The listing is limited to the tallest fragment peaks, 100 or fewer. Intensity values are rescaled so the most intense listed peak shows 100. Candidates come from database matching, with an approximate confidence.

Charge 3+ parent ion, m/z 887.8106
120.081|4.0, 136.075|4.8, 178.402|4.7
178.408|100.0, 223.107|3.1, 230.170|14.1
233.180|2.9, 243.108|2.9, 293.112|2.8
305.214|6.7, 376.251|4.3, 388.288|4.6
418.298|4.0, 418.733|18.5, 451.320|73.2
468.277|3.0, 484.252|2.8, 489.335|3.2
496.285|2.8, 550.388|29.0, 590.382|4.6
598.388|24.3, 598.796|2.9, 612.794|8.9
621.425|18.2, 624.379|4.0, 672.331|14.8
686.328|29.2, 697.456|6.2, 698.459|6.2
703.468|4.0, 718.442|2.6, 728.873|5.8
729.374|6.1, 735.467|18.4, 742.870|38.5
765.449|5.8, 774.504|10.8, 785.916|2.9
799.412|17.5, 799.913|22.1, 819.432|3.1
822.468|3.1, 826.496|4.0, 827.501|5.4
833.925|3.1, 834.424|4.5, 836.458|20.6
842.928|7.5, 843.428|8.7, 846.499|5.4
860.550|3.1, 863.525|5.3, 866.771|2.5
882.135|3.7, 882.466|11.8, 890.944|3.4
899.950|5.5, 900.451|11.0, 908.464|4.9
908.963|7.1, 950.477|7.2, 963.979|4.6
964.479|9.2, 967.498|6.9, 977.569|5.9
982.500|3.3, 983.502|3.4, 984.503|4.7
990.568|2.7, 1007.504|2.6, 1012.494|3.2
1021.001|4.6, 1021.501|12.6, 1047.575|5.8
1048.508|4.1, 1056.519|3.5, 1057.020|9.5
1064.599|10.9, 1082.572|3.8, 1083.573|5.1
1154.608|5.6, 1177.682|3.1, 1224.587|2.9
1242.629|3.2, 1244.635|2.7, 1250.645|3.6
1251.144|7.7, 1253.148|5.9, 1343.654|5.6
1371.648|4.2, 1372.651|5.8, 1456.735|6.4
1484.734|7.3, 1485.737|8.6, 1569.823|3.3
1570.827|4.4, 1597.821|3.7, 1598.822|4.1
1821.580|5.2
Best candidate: [+304.2071]-YRPDMPC[+57.0215]FLLSNQNAVK[+304.2071]
How sure: very strong, 99%
Other possibilities: none close
Calculated mass: 2660.4064 Da
Precursor error: +1.3 ppm
Explained intensity: 58%
From protein: Disks large-associated protein 5 (DLGAP5, Q15398)
Protein's organism: Homo sapiens
Observed mass: 2660.410 Da
Fragment matches: {"451.32": "y1", "742.87": "b9^2", "686.33": "b8^2", "550.39": "y2", "799.91": "b10^2+i", "836.46": "b4", "418.73": "b4^2", "735.47": "y4", "621.43": "y3", "799.41": "b10^2", "900.45": "b12^2+i", "1064.60": "y7", "964.48": "b13^2+i", "612.79": "b7^2", "843.43": "b11^2+i", "1485.74": "b9+i", "842.93": "b11^2", "1484.73": "b9", "950.48": "b5-NH3", "967.50": "b5", "305.21": "tag ion", "1456.74": "a9", "977.57": "y6", "1047.58": "y7-NH3", "1372.65": "b8+i", "1343.65": "a8", "899.95": "b12^2", "846.50": "y5-NH3", "863.53": "y5", "136.08": "imm Y", "963.98": "b13^2", "1021.00": "b14^2", "834.42": "b11-H2O^2+i", "1570.83": "a10+i", "1371.65": "b8", "1598.82": "b10+i", "624.38": "b2", "120.08": "imm F", "882.14": "parent-NH3^3", "1597.82": "b10", "1056.52": "b15^2", "890.94": "b12-H2O^2", "1569.82": "a10", "1012.49": "b14-NH3^2", "833.93": "b11-H2O^2", "1177.68": "y8", "819.43": "b4-NH3", "468.28": "b1", "243.11": "int. NQ", "1224.59": "b7", "484.25": "b5^2", "718.44": "y4-NH3"}

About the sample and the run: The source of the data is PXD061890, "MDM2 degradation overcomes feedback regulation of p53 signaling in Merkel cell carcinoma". The sample was taken from Homo sapiens. Cleavage enzyme: trypsin. Fragment spectra were generated by HCD and measured on Orbitrap Fusion Lumos.